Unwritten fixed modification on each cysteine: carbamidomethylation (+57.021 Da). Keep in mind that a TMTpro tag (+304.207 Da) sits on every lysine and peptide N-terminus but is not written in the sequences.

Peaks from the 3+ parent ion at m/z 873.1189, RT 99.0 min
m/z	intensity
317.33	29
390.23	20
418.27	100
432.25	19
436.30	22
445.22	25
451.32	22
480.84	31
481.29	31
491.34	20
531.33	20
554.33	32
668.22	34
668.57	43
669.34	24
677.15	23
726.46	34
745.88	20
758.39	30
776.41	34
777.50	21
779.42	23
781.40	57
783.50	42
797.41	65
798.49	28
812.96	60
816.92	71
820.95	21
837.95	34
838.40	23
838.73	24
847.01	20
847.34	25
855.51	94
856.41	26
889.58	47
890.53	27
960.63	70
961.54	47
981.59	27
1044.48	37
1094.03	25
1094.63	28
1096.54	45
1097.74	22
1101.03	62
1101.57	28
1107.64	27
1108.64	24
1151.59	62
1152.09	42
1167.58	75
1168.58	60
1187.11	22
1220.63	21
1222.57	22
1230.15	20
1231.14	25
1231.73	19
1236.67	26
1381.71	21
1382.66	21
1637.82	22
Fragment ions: {"317.33": "y3", "432.25": "y4", "531.33": "y5", "668.22": "y6", "797.41": "y7", "981.59": "y9", "491.34": "y9++", "1096.54": "y10", "1167.58": "y11", "1381.71": "y13", "1101.03": "y21++", "418.27": "b1", "776.41": "b5", "889.58": "b6", "960.63": "b7", "1107.64": "b8", "1236.67": "b9", "1044.48": "b17++", "1094.03": "b18++", "1222.57": "b21++", "779.42": "y7-H2O", "777.50": "b5 13C", "798.49": "y7 13C", "890.53": "b6 13C", "961.54": "b7 13C", "1097.74": "y10 13C", "1168.58": "y11 13C", "1382.66": "y13 13C"}
Peptide candidates:
* LPSSSLAFEDVADLAEHVDAAR, high, 99%
Mass error: -0.3 ppm
Bonds covered: 15 of 21
Protein match: L-asparaginase (KY5_2200c, A0A291Q6P3)
Taxon: Streptomyces formicae
Precursor neutral mass: 2616.335 Da

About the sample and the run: Species sampled: Streptomyces formicae. Recorded for this sample: material: whole-cell biomass; medium: SFM agar; time: 5 days growth. The enzyme used for digestion was trypsin. Peptides were fragmented with CID and the spectra were recorded on Orbitrap Eclipse. Fragment tolerance: 0.5 m/z.